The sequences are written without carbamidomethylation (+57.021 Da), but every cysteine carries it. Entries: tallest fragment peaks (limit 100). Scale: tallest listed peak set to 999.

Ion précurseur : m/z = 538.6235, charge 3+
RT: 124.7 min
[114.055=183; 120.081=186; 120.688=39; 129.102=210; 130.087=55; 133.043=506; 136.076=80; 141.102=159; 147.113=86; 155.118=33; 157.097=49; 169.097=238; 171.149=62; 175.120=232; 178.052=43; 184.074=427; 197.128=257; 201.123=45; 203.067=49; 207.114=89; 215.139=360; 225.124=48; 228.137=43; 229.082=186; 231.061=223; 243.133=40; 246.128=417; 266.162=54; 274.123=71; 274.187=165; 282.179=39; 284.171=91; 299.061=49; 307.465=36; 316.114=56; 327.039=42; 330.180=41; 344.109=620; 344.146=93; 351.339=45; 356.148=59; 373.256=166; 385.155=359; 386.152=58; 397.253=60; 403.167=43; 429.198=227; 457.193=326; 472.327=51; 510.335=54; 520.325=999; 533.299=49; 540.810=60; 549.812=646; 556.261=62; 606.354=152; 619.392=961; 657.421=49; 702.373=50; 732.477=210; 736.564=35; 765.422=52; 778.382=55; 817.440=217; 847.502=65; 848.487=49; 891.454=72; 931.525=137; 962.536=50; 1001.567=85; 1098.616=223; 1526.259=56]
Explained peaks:
- 147.113: y1
- 284.171: y2
- 397.253: y3
- 510.335: y4
- 817.440: y6
- 1001.567: y8
- 1098.616: y9
- 549.812: y9^2
- 606.354: y10^2
- 243.133: b2
- 403.167: b3
- 129.102: y1-H2O
- 130.087: y1-NH3
- 266.162: y2-H2O
- 225.124: b2-H2O
- 385.155: b3-H2O
- 215.139: a2
- 282.179: internal LPA
- 120.081: imm. F
- 133.043: imm. C(cam)
First choice: ELCLPALCFILHK 99%
Molecular formula: C74H120N18O18S2; Monoisotopic mass: 1612.8469 Da; Backbone bonds with an ion: 9 of 12; Species: Nematostella vectensis

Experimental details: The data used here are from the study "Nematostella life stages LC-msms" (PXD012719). Species of origin: Nematostella vectensis. Proteins were digested with trypsin. Mass spectrometer Q Exactive, fragmentation HCD.